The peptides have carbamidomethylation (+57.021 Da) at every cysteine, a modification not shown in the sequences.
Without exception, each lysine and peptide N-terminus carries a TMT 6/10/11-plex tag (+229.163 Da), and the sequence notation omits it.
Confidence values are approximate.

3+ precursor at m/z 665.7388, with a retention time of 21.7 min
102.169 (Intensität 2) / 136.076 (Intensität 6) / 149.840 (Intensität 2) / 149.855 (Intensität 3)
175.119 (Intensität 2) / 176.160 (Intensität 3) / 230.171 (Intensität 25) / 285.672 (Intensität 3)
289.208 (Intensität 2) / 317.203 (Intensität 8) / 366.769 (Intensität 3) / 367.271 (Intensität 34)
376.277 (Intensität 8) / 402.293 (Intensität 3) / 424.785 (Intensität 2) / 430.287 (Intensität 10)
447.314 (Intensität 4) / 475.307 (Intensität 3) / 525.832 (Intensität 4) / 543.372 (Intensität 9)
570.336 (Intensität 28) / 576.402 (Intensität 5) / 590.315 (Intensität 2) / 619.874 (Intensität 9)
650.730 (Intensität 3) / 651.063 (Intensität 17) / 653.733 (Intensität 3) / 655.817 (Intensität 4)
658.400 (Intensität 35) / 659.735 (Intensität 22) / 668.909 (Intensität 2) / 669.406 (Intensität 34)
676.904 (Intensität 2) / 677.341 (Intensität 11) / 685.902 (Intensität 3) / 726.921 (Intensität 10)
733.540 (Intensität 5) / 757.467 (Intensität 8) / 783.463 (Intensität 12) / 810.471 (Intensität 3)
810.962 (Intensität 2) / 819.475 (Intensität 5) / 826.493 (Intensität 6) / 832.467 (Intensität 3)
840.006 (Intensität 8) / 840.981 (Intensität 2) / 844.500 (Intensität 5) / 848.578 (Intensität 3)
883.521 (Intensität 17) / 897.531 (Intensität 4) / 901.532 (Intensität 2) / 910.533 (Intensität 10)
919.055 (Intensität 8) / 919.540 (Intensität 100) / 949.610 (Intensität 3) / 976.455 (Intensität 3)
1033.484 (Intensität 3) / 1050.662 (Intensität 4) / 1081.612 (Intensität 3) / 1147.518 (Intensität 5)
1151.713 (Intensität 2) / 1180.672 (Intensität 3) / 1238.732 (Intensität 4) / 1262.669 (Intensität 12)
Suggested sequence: SLLDVSTTTDKK
Conf.: firm
Other possibilities: none
Molecular formula: C79[13C]12H158N17[15N]3O28; Theoretical neutral mass: 1994.1868 Da; Mass error: +3.9 ppm; Intensity explained: 51%; Bond coverage: 11 of 11; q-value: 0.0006; Source protein: Oxygen-evolving enhancer protein 2, chloroplastic (PSBP, P11471); Protein positions: 169-180; Organism: Chlamydomonas reinhardtii; Order taken from the database: none
Assigned peaks: 376.277 = y1 | 733.540 = y2 | 367.271 = y2^2 | 424.785 = y3^2 | 949.610 = y4 | 475.307 = y4^2 | 1050.662 = y5 | 525.832 = y5^2 | 1151.713 = y6 | 1238.732 = y7 | 619.874 = y7^2 | 669.406 = y8^2 | 726.921 = y9^2 | 783.463 = y10^2 | 840.006 = y11^2 | 317.203 = b1 | 430.287 = b2 | 543.372 = b3 | 658.400 = b4 | 757.467 = b5 | 844.500 = b6 | 1262.669 = b10 | 810.471 = b11^2 | 826.493 = b6-18 | 289.208 = a1 | 402.293 = a2 | 659.735 = precursor-18^3 | 230.171 = whole tag

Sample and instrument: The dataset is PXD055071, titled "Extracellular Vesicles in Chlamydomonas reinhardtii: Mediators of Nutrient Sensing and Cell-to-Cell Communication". Sample origin: Chlamydomonas reinhardtii. Recorded for this sample: material: extracellular vesicles from culture medium. Peptides were generated by digestion with trypsin. The instrument in this experiment was Orbitrap Fusion; ions were fragmented by HCD.